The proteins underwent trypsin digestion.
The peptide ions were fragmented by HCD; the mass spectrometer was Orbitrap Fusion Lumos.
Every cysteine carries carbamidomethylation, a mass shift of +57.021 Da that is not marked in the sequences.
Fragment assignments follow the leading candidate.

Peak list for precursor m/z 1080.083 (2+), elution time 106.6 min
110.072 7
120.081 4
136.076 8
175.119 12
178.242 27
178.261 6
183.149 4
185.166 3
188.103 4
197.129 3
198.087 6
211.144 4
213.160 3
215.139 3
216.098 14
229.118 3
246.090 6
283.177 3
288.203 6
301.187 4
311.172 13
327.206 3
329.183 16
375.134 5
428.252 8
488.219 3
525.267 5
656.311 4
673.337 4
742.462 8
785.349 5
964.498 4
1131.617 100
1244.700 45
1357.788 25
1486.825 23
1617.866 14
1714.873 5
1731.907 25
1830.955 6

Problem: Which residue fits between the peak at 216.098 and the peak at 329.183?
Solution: Between the peaks lies a gap of 113.085, matching leucine or isoleucine (L/I), for which the residue mass is 113.084.

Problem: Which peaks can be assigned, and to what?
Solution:
* 175.119 = y1
* 288.203 = y2
* 742.462 = y7
* 1131.617 = y10
* 1244.700 = y11
* 1357.788 = y12
* 1486.825 = y13
* 1617.866 = y14
* 1731.907 = y15
* 216.098 = b2
* 329.183 = b3
* 428.252 = b4
* 673.337 = b6
* 1714.873 = y15-NH3
* 198.087 = b2-H2O
* 311.172 = b3-H2O
* 525.267 = b5-NH3
* 656.311 = b6-NH3
* 785.349 = b7-NH3
* 188.103 = a2
* 301.187 = a3
* 183.149 = internal-LP-CO
* 185.166 = internal-LV-CO
* 197.129 = internal-TL-H2O
* 211.144 = internal-LP
* 213.160 = internal-LV
* 215.139 = internal-TL
* 246.090 = internal-NM
* 327.206 = internal-LVN
* 375.134 = internal-NME
* 488.219 = internal-NMEI
* 136.076 = immonium Y

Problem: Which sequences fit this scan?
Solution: NTLVNMEILPYEQAAALLR (prob. 99%)

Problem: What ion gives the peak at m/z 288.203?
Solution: mz=288.203; ion=y2; description=the last 2 residues (LR), charge 1+

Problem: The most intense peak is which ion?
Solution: The annotation at m/z 1131.617 is y10, which stands for the last 10 residues (PYEQAAALLR), charge 1+.

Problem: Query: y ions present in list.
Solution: y1, y2, y7, y10, y11, y12, y13, y14 and y15.